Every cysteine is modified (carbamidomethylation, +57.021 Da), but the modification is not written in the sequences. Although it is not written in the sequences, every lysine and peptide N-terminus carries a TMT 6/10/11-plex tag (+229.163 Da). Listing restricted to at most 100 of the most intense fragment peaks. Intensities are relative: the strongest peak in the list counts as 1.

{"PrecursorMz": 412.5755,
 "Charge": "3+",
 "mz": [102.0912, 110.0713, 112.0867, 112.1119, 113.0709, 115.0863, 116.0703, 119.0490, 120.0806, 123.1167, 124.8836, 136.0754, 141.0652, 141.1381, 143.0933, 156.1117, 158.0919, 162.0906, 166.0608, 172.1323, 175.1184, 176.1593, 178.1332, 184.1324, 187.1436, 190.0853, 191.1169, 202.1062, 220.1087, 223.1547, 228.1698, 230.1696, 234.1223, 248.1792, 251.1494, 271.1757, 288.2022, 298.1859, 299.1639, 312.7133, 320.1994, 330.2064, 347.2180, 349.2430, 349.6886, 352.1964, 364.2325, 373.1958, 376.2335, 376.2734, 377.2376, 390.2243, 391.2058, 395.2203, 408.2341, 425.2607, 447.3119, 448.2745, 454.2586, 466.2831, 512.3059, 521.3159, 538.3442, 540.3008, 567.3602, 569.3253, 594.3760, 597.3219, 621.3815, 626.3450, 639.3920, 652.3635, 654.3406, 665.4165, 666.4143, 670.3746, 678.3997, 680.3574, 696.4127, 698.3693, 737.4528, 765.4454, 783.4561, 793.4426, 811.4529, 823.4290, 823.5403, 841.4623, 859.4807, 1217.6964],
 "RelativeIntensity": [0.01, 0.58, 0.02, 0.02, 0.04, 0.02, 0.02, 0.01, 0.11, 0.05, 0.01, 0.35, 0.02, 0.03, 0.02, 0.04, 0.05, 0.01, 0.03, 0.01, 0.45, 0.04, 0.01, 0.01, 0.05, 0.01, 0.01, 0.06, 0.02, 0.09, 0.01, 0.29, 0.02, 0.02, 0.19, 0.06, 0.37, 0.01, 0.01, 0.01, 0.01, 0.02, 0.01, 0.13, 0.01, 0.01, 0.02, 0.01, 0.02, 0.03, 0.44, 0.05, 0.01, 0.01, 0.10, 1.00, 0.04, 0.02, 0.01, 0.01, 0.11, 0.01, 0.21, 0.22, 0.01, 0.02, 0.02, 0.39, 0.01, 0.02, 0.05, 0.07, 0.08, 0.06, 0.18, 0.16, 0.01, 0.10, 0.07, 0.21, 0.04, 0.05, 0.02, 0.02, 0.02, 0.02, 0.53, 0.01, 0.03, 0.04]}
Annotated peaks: 425.2607 is y3, 110.0713 is Imm-H, 175.1184 is y1, 377.2376 is b1, 597.3219 is b3, 288.2022 is y2, 136.0754 is Imm-Y, 230.1696 is tag ion, 540.3008 is b2, 698.3693 is b4, 538.3442 is y4, 251.1494 is int LH, 670.3746 is a4, 349.2430 is a1, 512.3059 is a2, 120.0806 is Imm-F, 408.2341 is y3-NH3, 680.3574 is b4-H2O, 223.1547 is int LH-CO, 696.4127 is y6, 271.1757 is y2-NH3, 639.3920 is y5, 158.0919 is y1-NH3, 859.4807 is y7, 783.4561 is a5, 793.4426 is b5-H2O, 811.4529 is b5, 364.2325 is int LHL, 112.0867 is Imm-R-NH3, 569.3253 is a3, 521.3159 is y4-NH3, 352.1964 is int TLH, 678.3997 is y6-H2O, 841.4623 is y7-H2O, 320.1994 is y5²⁺, 621.3815 is y5-H2O
Interpretation: FYGTLHLR
Chance of being right: 99%
Modified residues: only the fixed ones | Intensity explained: 75% | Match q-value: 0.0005 | Protein match: G-protein coupled receptors family 1 profile domain-containing protein (NEMVEDRAFT_v1g205757, A7S2G0) | Protein positions: 195-202 | Protein's organism: Nematostella vectensis | Precursor neutral mass: 1234.705 Da

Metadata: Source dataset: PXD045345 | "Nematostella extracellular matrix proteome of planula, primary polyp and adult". Sample organism: Nematostella vectensis. Experimental condition: material: decellularized mesoglea (extracellular matrix). Protease used: trypsin. Instrument of acquisition: Q Exactive.